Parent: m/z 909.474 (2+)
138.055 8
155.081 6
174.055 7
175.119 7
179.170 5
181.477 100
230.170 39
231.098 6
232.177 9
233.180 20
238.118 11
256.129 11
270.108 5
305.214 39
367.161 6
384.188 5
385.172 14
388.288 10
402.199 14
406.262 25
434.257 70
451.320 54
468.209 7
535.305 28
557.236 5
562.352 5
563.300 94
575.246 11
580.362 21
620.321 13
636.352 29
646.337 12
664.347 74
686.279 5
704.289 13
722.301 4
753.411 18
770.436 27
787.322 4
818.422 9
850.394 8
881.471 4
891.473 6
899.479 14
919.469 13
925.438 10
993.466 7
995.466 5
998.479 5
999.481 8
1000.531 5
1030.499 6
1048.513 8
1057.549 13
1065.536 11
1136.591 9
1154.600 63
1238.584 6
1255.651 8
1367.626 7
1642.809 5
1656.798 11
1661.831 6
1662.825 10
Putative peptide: (tmtpro)-EETPGTEW(kyn)EK(tmtpro) [90%]
PTMs: a TMTpro tag on the N-terminus, oxidation to kynurenine on W8 and a TMTpro tag on K10
Monoisotopic mass: 1816.9340 Da
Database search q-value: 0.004
Identified fragments:
155.081 internal PG
231.098 internal ET
238.118 internal TPG-H2O
256.129 internal TPG
305.214 intact tag
385.172 internal ETPG
406.262 a1
434.257 b1
451.320 y1
535.305 a2
562.352 y2-H2O
563.300 b2
575.246 internal PGTEW(kyn)
580.362 y2
636.352 a3
646.337 b3-H2O
664.347 b3
704.289 internal PGTEW(kyn)E
753.411 y3-NH3
770.436 y3
818.422 b5
881.471 y4-H2O
891.473 a6
899.479 y4
919.469 b6
1000.531 y5
1030.499 b7-H2O
1048.513 b7
1057.549 y6
1136.591 y7-H2O
1154.600 y7
1238.584 b8
1255.651 y8
1367.626 b9

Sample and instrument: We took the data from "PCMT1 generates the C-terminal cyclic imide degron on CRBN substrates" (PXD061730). The study's record names Homo sapiens and Mus musculus. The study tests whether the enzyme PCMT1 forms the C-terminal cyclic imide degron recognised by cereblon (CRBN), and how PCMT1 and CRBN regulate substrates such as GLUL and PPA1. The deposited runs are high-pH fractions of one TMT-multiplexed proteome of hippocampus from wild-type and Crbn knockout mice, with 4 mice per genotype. Experimental condition: run type: fraction series; material: hippocampus; tmt channels: wild type and Crbn knockout mice (4 each); fraction: 7. Proteolysis: trypsin. Fragmentation: HCD; instrument: Orbitrap Eclipse.